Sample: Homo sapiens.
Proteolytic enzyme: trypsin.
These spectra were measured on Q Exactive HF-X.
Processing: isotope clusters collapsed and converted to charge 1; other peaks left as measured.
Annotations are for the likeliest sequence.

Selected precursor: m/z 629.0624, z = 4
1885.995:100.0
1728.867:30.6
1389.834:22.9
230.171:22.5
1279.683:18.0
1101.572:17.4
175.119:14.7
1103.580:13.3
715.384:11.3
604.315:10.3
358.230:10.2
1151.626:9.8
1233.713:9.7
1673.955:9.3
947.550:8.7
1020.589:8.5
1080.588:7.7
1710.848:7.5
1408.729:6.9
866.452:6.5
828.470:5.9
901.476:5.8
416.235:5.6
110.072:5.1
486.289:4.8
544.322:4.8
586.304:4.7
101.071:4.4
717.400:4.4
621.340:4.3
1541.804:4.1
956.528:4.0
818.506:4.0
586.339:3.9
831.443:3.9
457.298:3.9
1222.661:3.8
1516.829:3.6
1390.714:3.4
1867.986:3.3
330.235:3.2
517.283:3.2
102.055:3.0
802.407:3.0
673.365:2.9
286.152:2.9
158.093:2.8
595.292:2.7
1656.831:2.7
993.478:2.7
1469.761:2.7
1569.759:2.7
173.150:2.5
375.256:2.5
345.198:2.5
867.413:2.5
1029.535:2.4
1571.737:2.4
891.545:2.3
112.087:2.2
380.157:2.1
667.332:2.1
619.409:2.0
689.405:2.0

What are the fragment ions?
102.06,imm(E)
112.09,imm(R-NH3)
158.09,y1-NH3
175.12,y1
230.17,tag ion
416.24,b2
517.28,b3
586.30,b4-H2O
604.32,b4
619.41,y3
689.41,a5
717.40,b5
831.44,b6
1080.59,y8
1151.63,y9
1222.66,y10
1279.68,y11
1390.71,y12-H2O
1408.73,y12

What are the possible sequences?
[+229.1629]-ADTSLNNC[+57.0215]EGAAGSTSEK[+229.1629]SR
Match confidence: 99%
Alternatives: none close

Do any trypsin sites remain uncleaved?
1 altogether: after K18.

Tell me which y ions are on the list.
y1, y3, y8, y9, y10, y11 and y12.

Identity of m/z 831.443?
m/z 831.443 is b6: the first 6 residues (ADTSLN), charge 1+.